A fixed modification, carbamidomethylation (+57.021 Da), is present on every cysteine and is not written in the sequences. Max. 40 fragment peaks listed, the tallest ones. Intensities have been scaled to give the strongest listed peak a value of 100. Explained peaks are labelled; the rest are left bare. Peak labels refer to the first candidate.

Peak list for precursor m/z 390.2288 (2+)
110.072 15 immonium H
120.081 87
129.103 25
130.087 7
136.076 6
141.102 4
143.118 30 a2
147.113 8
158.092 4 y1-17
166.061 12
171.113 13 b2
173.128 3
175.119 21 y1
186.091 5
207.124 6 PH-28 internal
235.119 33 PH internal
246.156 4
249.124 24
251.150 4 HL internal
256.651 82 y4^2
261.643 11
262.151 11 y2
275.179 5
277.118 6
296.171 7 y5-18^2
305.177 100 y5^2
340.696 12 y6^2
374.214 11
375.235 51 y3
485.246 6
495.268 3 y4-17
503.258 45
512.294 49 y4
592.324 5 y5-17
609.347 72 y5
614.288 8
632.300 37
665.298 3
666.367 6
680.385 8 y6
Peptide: VAPHLSR [near certain]
Mods: none
Intensity explained: 62%
Bond coverage: 6 of 6
Organism: Saccharomyces cerevisiae
Measured neutral mass: 778.443 Da
Residues whose order the peaks leave open: none

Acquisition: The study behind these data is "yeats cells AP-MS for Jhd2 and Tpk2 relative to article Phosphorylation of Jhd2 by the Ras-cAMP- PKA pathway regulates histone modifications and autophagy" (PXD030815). Sample origin: Saccharomyces cerevisiae. Experimental condition: material: affinity-purified protein complexes from cell lysate; medium: YPD rich medium; time: grown to OD600 1.0; extract: anti-FLAG or IgG bead affinity purification, on-bead trypsin digest. Peptides were produced with trypsin as the protease. The peptide ions were fragmented by HCD; the mass spectrometer was Q Exactive HF.